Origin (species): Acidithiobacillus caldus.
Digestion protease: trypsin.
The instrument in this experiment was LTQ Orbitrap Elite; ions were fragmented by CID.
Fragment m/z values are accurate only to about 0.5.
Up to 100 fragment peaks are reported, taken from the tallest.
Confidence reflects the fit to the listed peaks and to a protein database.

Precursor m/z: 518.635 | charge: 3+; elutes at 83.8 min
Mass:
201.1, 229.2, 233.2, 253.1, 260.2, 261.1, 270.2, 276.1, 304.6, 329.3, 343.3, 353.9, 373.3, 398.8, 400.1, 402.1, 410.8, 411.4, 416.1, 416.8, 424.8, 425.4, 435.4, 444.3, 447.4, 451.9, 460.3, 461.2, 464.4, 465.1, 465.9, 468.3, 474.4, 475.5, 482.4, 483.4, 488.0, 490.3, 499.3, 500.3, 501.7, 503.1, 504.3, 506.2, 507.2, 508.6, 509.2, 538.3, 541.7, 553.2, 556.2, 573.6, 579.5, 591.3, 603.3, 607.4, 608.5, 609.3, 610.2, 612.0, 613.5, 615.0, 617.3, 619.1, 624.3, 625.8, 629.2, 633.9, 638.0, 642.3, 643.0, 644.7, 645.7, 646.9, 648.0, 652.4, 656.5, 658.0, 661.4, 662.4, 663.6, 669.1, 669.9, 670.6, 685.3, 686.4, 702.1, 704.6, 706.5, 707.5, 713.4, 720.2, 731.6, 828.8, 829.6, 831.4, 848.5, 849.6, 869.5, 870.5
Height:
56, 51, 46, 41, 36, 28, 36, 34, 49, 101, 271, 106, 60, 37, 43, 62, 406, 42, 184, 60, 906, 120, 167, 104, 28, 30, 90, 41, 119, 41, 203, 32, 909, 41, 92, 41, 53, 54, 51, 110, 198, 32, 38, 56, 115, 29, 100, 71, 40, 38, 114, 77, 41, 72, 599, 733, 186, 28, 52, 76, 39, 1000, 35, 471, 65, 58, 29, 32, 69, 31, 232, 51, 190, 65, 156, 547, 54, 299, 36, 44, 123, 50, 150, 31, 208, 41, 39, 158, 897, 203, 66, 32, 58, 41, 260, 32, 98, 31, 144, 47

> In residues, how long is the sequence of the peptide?
A total of 13 residues.

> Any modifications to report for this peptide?
No.

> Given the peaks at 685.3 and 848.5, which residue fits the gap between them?
Observed difference: 163.2. Matching residue: tyrosine (Y). Residue mass: 163.1.

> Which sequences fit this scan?
LRPGNFYVYALLK (high)

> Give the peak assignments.
260.2  y2
373.3  y3
444.3  y4
607.4  y5
706.5  y6
353.9  y6^2
869.5  y7
435.4  y7^2
509.2  y8^2
643.0  y11^2
270.2  b2
538.3  b5
685.3  b6
343.3  b6^2
848.5  b7
424.8  b7^2
474.4  b8^2
556.2  b9^2
648.0  b11^2
704.6  b12^2
608.5  y5 13C
686.4  b6 13C
707.5  y6 13C
849.6  b7 13C
870.5  y7 13C